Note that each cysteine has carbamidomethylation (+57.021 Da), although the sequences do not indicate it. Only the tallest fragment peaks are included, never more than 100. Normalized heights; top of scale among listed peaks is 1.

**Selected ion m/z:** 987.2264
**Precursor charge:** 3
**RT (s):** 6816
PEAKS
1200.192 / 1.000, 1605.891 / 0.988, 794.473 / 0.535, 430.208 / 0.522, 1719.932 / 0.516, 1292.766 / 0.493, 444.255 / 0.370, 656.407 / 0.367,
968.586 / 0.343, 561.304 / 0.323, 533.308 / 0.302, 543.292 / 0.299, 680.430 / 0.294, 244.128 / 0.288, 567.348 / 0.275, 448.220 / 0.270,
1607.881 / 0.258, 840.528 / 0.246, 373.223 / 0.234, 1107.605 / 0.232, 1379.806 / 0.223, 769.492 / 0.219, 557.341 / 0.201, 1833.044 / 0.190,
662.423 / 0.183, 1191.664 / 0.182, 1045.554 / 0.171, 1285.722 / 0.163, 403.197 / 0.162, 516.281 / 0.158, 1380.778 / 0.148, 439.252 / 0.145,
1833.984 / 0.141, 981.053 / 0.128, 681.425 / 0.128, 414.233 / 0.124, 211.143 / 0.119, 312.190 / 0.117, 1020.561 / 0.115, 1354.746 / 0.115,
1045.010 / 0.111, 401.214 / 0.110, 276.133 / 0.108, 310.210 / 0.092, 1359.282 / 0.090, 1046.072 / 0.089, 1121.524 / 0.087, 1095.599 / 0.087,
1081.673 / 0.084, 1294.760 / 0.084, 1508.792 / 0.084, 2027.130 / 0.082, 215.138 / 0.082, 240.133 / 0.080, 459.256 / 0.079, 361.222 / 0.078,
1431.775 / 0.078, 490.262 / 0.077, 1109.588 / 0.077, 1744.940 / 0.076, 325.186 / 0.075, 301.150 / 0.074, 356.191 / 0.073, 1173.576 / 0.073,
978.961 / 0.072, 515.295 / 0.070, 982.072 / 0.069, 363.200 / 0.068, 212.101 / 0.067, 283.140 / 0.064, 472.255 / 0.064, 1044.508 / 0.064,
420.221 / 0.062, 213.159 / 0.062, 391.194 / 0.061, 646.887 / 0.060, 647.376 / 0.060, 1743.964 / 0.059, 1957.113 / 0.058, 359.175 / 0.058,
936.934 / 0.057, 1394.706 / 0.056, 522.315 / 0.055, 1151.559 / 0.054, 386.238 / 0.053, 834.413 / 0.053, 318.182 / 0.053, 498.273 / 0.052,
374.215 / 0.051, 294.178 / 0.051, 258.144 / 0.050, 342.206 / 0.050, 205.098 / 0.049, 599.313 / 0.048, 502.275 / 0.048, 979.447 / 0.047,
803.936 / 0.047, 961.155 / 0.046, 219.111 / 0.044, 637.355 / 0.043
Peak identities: int(FG) (205.098); int(IP) (211.143); int(NP) (212.101); int(LV) (213.159); int(AF) (219.111); int(EK-H2O) (240.133); b3 (244.128); int(EK) (258.144); int(AFG) (276.133); int(PLV) (310.210); int(FGI) (318.182); int(INP) (325.186); y3-NH3 (356.191); a4 (363.200); y3 (373.223); b4 (391.194); a5 (420.221); b5-H2O (430.208); int(PLVE) (439.252); y4 (444.255); b5 (448.220); a6 (533.308); b6-H2O (543.292); y5 (557.341); b6 (561.304); int(PLVEK) (567.348); y12(2+) (646.887); y6 (656.407); int(PLVEKI) (680.430); y7 (769.492); y8 (840.528); y9 (968.586); y18(2+) (981.053); y10 (1081.673); y22-NH3(2+) (1191.664); y22(2+) (1200.192); b25-NH3(2+) (1285.722); y12 (1292.766); y13 (1379.806); y15 (1605.891); y16 (1719.932); y17 (1833.044)
What it could be:
#1 TAAFGIPLVEKINPESPNIQAIVIAPTR | confident
Mods: none
Chemical formula: C135H223N35O39
Calculated monoisotopic mass: 2958.6542 Da
Intensity explained: 64%
Cleavages seen: 18 of 27
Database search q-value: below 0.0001
From protein: DEAD-box ATP-dependent RNA helicase CshA (cshA, A0ABM5M4I0)
Position in protein: 54-81
Protein's organism: Bacillus atrophaeus
Neutral mass: 2958.657 Da
Residues whose order the peaks leave open: T1-A3, P7-E10, P14-E15, P17-N18, P26-R28

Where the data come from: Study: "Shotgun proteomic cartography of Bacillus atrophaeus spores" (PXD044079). organism=Bacillus atrophaeus ATCC 9372. Experimental condition: strain: ATCC 9372; material: spores; extract: SDS-PAGE single band, trypsin digest. Proteins were proteolysed with trypsin. For these measurements the instrument was Q Exactive HF.